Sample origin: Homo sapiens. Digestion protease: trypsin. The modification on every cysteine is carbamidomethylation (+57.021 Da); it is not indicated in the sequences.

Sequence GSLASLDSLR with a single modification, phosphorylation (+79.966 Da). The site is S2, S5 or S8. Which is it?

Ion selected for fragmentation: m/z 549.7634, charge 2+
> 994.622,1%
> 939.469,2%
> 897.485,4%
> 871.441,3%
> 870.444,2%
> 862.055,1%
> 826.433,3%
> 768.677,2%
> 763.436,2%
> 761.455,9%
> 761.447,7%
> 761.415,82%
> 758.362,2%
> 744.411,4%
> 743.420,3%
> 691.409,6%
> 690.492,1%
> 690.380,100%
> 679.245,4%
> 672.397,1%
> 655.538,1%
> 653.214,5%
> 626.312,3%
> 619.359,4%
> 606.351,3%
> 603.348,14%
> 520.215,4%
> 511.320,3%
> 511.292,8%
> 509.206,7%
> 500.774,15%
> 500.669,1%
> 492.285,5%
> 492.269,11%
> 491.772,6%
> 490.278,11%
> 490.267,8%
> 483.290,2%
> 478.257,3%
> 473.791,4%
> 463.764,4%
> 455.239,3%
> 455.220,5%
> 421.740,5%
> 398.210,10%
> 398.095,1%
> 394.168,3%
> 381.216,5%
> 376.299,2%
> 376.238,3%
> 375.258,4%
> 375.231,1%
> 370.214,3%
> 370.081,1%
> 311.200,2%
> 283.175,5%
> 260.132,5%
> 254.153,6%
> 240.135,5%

The modification is on S2: GS[+79.9663]LASLDSLR. A fit to y7^2 at 381.216, y6 at 690.380 and y7 at 761.415 is obtained with S2 and not with S5. y5 at 603.348, y6 at 690.380 and y7 at 761.415: consistent with S2, not with S8.

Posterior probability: 99%
Fragment matches: 240.14: b3-H3PO4 | 375.23: y3 | 381.22: y7^2 | 398.21: b5-H3PO4 | 490.27: y4 | 500.77: p-H3PO4^2 | 511.29: b6-H3PO4 | 603.35: y5 | 626.31: b7-H3PO4 | 690.38: y6 | 761.42: y7 | 826.43: b9-H3PO4